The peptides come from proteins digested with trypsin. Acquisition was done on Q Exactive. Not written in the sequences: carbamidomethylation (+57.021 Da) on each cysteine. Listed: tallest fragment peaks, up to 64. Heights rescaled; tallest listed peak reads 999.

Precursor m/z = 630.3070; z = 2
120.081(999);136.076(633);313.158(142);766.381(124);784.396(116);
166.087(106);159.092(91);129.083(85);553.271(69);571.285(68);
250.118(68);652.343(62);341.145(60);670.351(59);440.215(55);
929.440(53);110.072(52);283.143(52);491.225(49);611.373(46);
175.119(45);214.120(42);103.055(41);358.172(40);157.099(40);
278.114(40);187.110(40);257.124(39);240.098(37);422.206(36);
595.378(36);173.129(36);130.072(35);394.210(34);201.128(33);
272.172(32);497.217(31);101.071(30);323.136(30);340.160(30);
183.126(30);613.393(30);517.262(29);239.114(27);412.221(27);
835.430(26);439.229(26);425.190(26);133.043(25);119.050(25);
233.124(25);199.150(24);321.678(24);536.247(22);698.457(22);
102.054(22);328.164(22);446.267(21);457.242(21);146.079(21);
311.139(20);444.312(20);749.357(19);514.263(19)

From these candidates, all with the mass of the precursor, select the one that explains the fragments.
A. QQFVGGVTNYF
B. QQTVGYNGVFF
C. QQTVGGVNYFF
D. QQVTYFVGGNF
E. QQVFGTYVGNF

Option C, QQTVGGVNYFF.

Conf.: 99%
Peak labels:
101.071	a1+
120.081	imm. F
136.076	imm. Y
157.099	int. VG
166.087	y1+
214.120	int. VN
239.114	b2-H2O+
240.098	b2-NH3+
250.118	int. NY-CO
257.124	b2+
278.114	int. NY
283.143	int. YF-CO
311.139	int. YF
313.158	y2+
328.164	int. GGVN
340.160	b3-H2O+
341.145	b3-NH3+
358.172	b3+
439.229	b4-H2O+
440.215	b4-NH3+
457.242	b4+
514.263	b5+
553.271	b6-H2O+
571.285	b6+
652.343	b7-H2O+
670.351	b7+
766.381	b8-H2O+
784.396	b8+
929.440	b9-H2O+